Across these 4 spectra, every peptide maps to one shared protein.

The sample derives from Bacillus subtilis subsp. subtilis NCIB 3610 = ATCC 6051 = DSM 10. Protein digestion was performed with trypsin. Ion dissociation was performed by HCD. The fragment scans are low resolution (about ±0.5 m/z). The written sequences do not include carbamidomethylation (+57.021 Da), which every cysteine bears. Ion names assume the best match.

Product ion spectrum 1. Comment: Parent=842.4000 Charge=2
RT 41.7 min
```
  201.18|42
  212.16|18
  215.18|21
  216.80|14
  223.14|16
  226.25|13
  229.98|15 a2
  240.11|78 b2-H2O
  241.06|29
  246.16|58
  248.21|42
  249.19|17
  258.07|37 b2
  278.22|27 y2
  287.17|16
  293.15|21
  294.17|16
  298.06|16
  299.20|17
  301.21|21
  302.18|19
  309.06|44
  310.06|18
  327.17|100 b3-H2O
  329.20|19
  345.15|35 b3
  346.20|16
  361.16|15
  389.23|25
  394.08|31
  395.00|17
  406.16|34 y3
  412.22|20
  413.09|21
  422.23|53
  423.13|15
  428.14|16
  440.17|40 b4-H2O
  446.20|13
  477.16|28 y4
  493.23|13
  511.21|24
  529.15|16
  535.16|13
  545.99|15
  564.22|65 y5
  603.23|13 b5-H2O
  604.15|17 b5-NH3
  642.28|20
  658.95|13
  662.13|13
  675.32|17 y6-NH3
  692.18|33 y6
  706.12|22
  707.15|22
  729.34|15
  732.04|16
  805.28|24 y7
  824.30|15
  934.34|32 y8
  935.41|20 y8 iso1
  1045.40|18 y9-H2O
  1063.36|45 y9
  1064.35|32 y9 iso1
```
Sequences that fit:
  EQSLYEELQSAQMK (confidence 99%)

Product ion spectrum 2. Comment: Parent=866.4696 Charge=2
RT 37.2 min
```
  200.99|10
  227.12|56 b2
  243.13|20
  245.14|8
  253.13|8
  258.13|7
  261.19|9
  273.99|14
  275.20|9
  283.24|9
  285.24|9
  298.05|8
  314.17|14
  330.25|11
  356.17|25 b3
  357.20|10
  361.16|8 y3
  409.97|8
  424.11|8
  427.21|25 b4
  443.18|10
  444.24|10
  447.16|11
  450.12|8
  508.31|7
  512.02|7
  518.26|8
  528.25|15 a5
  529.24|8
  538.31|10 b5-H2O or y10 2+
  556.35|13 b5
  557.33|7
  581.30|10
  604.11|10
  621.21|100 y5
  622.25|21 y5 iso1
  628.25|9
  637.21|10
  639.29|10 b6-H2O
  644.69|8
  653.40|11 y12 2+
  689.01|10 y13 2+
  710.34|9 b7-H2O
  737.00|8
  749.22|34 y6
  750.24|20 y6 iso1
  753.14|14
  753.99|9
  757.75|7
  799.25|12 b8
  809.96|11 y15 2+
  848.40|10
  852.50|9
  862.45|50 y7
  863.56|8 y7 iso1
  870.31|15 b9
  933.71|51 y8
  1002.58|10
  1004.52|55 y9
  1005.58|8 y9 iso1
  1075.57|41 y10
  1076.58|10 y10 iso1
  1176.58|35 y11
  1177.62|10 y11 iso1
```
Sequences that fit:
  LLEAETAAALKPYADR (confidence 99%)

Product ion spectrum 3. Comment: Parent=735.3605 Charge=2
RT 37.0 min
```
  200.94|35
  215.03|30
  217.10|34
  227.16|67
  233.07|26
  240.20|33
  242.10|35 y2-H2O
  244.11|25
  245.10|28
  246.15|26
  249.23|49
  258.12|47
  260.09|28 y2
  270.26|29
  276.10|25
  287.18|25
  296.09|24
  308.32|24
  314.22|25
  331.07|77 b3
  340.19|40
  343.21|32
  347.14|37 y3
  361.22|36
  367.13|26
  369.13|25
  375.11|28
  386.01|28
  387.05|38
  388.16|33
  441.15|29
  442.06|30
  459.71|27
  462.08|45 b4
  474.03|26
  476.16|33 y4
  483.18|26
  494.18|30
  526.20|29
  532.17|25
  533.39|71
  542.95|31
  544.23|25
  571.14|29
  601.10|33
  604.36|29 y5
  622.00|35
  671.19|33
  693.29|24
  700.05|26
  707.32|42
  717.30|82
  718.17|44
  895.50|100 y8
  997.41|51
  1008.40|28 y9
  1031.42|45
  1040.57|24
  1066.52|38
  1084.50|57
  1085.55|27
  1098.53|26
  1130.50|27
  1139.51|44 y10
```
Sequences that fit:
  MAQMIGAYQESLK (confidence 99%)

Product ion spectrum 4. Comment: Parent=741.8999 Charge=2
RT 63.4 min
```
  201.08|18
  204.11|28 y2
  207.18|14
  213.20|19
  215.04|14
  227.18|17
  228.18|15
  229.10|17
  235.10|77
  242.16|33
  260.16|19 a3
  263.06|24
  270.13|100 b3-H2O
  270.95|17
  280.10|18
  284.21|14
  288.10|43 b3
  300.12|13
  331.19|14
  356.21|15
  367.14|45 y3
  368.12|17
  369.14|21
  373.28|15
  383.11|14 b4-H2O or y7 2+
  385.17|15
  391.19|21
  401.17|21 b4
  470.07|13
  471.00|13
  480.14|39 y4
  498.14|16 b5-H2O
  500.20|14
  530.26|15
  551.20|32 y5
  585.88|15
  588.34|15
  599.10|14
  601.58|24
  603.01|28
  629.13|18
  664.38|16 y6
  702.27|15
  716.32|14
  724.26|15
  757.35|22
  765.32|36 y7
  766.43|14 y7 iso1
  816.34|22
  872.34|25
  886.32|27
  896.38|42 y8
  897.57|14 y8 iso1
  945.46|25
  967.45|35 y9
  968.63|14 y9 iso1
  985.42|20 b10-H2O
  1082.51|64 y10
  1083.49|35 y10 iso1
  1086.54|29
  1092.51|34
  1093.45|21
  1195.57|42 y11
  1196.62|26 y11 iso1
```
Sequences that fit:
  SSILDAMTLALYGK (confidence 99%)

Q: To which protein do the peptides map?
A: Nuclease SbcCD subunit C (sbcC, O06714).

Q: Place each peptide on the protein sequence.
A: SSILDAMTLALYGK (42-55), LLEAETAAALKPYADR (280-295), MAQMIGAYQESLK (647-659), EQSLYEELQSAQMK (805-818).

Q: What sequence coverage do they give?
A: covered=57; length=1130 residues; coverage=5%